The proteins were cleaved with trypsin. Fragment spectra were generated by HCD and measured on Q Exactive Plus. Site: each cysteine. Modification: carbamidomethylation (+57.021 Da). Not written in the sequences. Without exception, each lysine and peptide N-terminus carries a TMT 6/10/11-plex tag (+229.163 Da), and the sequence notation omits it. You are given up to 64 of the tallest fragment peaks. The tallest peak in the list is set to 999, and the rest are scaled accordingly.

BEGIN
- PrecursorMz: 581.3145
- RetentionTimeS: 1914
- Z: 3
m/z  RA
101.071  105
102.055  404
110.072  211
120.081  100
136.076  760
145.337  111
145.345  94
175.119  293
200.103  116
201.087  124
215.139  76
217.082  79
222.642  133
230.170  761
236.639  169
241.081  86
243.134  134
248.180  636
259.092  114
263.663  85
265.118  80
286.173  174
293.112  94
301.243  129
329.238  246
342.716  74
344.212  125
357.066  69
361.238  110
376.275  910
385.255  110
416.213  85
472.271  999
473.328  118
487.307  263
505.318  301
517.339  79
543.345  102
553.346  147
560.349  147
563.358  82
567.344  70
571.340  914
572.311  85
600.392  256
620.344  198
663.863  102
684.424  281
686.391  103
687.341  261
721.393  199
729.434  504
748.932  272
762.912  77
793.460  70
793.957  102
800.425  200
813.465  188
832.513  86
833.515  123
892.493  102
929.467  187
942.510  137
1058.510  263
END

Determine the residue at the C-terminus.
It is alanine (A).

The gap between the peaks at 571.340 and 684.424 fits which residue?
The gap comes to 113.084. The residue that fits is leucine or isoleucine (L/I), residue mass 113.084.

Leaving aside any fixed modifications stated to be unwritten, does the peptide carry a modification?
Negative.

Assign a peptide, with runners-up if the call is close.
NQVIEELDRPTQA
Estimated probability: 99%
Other contenders: -

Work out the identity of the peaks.
y4 at 416.213, y5 at 572.311, y6 at 687.341, y7 at 800.425, y8 at 929.467, y9 at 1058.510, b1 at 344.212, b2 at 472.271, b3 at 571.340, b4 at 684.424, b5 at 813.465, b6 at 942.510, b9²⁺ at 663.863, b11²⁺ at 762.912, y2-H2O at 200.103, y2-NH3 at 201.087, a3 at 543.345, imm. Q at 101.071, imm. E at 102.055, whole tag at 230.170

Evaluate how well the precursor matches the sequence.
Calculation gives m/z 581.3142, hence an error of +0.4 ppm.

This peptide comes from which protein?
Hydrogenase iron-sulfur subunit (DQK91_16365, A0A6P1ZGL7), residues 126 to 138.

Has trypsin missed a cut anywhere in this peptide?
No site was missed.